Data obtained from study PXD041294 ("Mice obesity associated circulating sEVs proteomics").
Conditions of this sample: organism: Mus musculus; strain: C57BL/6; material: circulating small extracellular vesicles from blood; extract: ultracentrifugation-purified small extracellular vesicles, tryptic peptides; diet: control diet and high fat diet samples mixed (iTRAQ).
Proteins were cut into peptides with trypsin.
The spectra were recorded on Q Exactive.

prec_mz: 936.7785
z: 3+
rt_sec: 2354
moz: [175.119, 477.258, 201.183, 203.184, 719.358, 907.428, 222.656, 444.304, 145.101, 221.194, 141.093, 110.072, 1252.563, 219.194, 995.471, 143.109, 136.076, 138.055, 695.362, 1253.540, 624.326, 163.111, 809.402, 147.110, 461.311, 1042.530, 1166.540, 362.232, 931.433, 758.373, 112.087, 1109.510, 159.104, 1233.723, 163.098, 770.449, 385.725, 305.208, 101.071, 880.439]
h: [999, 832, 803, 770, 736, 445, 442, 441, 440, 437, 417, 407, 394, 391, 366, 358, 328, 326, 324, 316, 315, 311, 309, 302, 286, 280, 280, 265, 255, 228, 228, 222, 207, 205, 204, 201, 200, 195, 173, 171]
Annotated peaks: 175.119 = y1, 444.304 = y3, 222.656 = y3²⁺, 719.358 = y12²⁺, 907.428 = y15²⁺, 1166.540 = y20²⁺, 362.232 = b1, 477.258 = b2, 624.326 = b3, 695.362 = b4, 809.402 = b5, 880.439 = b6, 995.471 = b7, 1109.510 = b8, 758.373 = y6-NH3, 1042.530 = y9-NH3, 101.071 = imm Q, 112.087 = imm R-NH3, 136.076 = imm Y
Top candidate: [+304.2054]-GDFANAN[+0.9840]NFDNTYGQVSEDLRR (99%)
Formula: C112[13C]7H178N35[15N]O43
Calculated mass: 2807.3054 Da
Share of listed intensity explained: 50%
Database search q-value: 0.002
Measured neutral mass: 2807.314 Da